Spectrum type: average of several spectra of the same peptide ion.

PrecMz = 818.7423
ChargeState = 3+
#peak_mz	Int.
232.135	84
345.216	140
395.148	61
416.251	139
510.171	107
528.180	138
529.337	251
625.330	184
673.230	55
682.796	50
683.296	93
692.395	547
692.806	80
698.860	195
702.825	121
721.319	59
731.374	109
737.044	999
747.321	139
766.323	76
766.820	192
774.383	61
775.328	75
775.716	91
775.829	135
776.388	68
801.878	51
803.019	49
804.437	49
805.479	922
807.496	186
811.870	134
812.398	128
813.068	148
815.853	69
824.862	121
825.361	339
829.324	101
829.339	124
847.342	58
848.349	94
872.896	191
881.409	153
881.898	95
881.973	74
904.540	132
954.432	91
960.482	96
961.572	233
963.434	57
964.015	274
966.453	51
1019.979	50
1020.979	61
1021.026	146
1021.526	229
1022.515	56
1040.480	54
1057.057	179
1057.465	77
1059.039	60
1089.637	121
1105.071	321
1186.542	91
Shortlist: {"EDPADYRPLFC(cam)Q(deam)GVLYLALGR": "very high"}
Mods: carbamidomethylation on C11 and deamidation on Q12 | Explained intensity: 57%
What each peak is: 232.135 -> y2; 345.216 -> y3; 416.251 -> y4; 529.337 -> y5; 692.395 -> y6; 805.479 -> y7; 904.540 -> y8; 961.572 -> y9; 804.437 -> y14^2; 964.015 -> y16^2; 1021.526 -> y17^2; 1057.057 -> y18^2; 775.716 -> y20^3; 528.180 -> b5; 847.342 -> b7; 1057.465 -> b9; 682.796 -> b11^2; 747.321 -> b12^2; 775.829 -> b13^2; 825.361 -> b14^2; 881.898 -> b15^2; 963.434 -> b16^2; 1019.979 -> b17^2; 395.148 -> b4-H2O; 510.171 -> b5-H2O; 673.230 -> b6-H2O; 829.339 -> b7-H2O; 1040.480 -> b9-NH3; 1186.542 -> b10-H2O; 766.820 -> b13-H2O^2; 872.896 -> b15-H2O^2; 954.432 -> b16-H2O^2; 813.068 -> precursor-NH3^3

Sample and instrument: The sample material stems from Zea mays. Peptide fragmentation: CID.